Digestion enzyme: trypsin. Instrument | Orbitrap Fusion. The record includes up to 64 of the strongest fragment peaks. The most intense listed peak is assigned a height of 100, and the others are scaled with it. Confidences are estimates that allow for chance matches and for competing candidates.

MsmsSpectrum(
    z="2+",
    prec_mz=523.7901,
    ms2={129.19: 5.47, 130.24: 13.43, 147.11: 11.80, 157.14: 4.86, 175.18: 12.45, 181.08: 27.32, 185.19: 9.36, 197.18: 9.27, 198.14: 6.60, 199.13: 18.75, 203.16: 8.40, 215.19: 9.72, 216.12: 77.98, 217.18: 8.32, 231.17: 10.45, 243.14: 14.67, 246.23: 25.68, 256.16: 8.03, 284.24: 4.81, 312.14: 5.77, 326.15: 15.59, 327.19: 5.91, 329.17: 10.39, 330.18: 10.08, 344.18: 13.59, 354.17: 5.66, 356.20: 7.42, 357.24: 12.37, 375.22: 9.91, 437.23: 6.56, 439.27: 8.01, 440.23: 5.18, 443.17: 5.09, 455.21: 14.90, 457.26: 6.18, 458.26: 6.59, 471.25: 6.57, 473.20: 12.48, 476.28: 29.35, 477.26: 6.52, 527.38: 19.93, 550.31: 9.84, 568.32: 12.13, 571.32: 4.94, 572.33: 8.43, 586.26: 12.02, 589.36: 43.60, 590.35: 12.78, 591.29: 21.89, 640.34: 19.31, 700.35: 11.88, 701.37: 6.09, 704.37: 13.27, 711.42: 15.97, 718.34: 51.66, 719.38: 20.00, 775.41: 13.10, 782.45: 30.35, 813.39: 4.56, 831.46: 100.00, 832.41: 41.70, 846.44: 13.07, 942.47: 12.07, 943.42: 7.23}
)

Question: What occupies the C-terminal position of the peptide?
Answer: That is lysine (K).

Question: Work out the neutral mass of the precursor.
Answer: Neutral mass: 1045.566 Da; formula: (m/z − 1.00728) × 2.

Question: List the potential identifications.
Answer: SQLELTEVK
Match probability: 99%

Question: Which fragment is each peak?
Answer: 831.46 y7; 589.36 y5; 476.28 y4; 344.18 int. ELT; 590.35 y5 M+1; 147.11 y1; 329.17 b3; 375.22 y3; 572.33 y5-NH3; 458.26 y4-H2O; 457.26 int. LELT; 701.37 y6-NH3; 312.14 b3-NH3; 571.32 b5

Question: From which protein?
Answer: Chromosome segregation ATPase-like protein (Tery_1497, Q115P0), residues 304 to 312.